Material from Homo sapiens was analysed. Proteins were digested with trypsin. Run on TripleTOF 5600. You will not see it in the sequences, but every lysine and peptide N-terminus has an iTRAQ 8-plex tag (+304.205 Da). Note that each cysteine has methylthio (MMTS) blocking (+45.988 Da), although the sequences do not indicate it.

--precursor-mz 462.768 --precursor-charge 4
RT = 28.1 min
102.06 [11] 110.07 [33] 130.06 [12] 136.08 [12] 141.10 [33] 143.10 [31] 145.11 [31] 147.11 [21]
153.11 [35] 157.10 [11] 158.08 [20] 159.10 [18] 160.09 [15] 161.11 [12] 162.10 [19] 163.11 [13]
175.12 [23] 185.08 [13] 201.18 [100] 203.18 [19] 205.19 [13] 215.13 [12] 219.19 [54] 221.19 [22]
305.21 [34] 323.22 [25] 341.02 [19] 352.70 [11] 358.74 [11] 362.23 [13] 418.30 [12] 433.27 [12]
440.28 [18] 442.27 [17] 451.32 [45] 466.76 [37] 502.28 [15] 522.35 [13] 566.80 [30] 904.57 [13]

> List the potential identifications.
1. RNEIDAEPPAK (99%)

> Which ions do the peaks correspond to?
y1 +K (451.32), y2 +A (522.35), y4++ +PP (358.74), b3++ +RNE (352.70), b5++ +ID (466.76), b6++ +A (502.28), b7++ +E (566.80), cleaved tag (305.21)